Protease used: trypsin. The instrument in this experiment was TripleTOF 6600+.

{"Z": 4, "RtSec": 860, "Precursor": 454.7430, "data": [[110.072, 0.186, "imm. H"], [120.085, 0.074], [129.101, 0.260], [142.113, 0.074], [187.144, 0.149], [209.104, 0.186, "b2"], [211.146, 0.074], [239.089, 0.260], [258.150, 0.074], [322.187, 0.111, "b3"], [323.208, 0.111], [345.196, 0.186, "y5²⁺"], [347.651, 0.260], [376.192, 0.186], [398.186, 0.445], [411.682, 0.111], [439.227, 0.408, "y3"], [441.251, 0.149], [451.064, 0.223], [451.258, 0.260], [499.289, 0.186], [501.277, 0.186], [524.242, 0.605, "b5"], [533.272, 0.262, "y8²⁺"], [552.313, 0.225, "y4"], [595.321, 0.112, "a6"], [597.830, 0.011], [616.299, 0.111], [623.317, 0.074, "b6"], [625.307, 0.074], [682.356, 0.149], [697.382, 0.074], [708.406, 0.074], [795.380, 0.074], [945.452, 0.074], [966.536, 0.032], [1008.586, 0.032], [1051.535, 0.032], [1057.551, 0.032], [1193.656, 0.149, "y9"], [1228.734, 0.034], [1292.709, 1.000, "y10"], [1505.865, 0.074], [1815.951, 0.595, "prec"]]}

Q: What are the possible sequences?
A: HALSDVKYNVHIYTR
P(correct): 0.99
Next best: none found

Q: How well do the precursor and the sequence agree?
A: The deviation from the calculated m/z of 454.7430 is +0.1 ppm.

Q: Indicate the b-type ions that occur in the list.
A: b2, b3, b5 and b6.